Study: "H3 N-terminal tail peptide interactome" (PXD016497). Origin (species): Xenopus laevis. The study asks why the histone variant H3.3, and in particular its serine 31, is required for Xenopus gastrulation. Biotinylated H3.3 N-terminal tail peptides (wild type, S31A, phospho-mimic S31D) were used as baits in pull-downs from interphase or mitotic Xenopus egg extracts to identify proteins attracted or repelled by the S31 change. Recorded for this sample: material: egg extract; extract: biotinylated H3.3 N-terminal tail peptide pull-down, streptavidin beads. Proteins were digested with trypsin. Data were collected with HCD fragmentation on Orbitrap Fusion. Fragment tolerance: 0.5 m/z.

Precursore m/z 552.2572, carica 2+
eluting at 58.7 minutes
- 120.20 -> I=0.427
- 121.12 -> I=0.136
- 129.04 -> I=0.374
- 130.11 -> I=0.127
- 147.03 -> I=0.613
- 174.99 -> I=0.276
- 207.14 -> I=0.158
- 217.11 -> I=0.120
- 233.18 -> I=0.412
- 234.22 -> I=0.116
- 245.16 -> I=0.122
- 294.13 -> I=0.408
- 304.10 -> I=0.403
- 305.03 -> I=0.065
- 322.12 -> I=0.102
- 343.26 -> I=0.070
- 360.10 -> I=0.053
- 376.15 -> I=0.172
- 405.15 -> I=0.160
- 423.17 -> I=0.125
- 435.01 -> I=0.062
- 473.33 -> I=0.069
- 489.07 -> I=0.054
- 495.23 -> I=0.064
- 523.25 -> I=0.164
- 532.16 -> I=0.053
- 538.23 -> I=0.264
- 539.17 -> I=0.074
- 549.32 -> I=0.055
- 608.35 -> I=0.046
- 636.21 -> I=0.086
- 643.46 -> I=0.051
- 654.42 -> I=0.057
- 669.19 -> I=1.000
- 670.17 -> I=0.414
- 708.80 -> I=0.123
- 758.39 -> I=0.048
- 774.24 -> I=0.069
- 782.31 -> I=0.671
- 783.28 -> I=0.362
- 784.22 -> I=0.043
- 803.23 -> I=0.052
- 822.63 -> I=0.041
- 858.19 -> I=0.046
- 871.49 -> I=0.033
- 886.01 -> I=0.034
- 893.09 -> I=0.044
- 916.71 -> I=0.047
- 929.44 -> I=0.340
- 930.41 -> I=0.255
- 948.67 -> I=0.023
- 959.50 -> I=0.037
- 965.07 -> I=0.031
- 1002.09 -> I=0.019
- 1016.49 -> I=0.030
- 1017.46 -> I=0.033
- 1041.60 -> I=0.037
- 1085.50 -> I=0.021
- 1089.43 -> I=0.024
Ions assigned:
423.17 y3 +EFK
538.23 y4 +D
669.19 y5 +M
782.31 y6 +I
929.44 y7 +F
1016.49 y8 +S
174.99 b2 +SS
322.12 b3 +F
129.04 y1-H2O
405.15 y3-H2O
304.10 b3-H2O
147.03 y1 or a2
294.13 y2 or a3
120.20 immonium F
539.17 y4 13C
670.17 y5 13C
783.28 y6 13C
930.41 y7 13C
Potential peptides:
  SSFIMDEFK: 99%
Elemental formula: C50H74N10O16S | Precursor error: -0.6 ppm | Share of listed intensity explained: 67% | Cleavages seen: 6 of 8 | Residues the ladder does not order: E7-K9